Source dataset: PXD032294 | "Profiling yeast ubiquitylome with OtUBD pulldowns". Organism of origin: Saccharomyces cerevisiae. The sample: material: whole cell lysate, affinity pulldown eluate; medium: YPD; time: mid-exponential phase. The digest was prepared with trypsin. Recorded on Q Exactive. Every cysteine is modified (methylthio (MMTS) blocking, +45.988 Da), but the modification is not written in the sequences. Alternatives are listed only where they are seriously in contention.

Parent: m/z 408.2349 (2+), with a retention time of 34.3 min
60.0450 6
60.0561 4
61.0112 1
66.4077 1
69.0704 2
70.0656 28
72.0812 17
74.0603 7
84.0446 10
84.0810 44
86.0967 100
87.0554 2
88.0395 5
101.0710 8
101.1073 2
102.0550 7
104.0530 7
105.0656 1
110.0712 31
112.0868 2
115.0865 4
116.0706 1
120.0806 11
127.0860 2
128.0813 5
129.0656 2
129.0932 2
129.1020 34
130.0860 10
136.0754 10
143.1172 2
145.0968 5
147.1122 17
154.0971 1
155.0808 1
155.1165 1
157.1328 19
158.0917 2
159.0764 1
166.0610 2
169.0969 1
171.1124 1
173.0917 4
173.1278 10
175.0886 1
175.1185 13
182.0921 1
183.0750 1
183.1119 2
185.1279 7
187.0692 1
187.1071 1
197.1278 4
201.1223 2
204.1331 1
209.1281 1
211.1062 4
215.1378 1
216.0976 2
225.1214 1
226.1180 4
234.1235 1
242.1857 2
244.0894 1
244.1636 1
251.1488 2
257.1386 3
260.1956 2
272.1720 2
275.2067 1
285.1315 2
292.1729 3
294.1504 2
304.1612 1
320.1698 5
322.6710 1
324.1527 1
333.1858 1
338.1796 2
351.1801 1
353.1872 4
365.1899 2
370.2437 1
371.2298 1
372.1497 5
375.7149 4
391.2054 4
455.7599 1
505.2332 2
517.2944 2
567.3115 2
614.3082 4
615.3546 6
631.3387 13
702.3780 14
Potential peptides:
* LANEQLK, probability 0.95
Modifications: none
Elemental formula: C35H62N10O12
Theoretical neutral mass: 814.4549 Da
Error: +0.5 ppm
Share of listed intensity explained: 53%
Cleavages seen: 5 of 6
Protein: Cop9 signalosome complex subunit 12 (CSN12, P47130)
Residues: 85-91
Residues the ladder does not order: E4-Q5
Assigned peaks:
mz,ion
84.0446,immonium E-H2O
84.0810,immonium K-NH3
86.0967,immonium L/I
87.0554,immonium N
101.0710,immonium Q
101.1073,immonium K
102.0550,immonium E
129.1020,y1-H2O
130.0860,y1-NH3
147.1122,y1
157.1328,a2
185.1279,b2
242.1857,y2-H2O
260.1956,y2
370.2437,y3-H2O
371.2298,y3-NH3
372.1497,int. NEQ
517.2944,y4
614.3082,y5-NH3
631.3387,y5
702.3780,y6